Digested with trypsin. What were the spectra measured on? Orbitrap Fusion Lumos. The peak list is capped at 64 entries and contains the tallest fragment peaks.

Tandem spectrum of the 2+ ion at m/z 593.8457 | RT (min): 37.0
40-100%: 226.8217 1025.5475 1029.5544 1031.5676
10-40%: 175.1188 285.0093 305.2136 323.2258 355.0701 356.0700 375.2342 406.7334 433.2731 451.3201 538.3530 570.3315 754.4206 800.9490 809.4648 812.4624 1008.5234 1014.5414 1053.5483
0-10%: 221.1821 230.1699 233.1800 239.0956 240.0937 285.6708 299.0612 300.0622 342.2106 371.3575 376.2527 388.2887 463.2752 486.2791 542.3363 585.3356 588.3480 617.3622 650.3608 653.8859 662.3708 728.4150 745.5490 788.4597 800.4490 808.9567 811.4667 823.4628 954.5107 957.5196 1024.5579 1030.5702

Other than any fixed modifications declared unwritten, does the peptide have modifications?
Modified: yes (a TMTpro tag on the N-terminus).

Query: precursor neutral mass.
1185.677 Da, where the mass equals 2 times (m/z − 1.00728).

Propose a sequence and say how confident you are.
[TMTpro]-QHLELSR [highly likely]

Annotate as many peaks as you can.
175.1188 [y1+]; 305.2136 [whole tag]; 375.2342 [y3+]; 406.7334 [b4++]; 433.2731 [b1+]; 463.2752 [b5++]; 542.3363 [a2+]; 570.3315 [b2+]; 585.3356 [parent-NH3++]; 617.3622 [y5+]; 754.4206 [y6+]; 812.4624 [b4+]

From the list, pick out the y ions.
y1, y3, y5 and y6.

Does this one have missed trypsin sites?
Zero.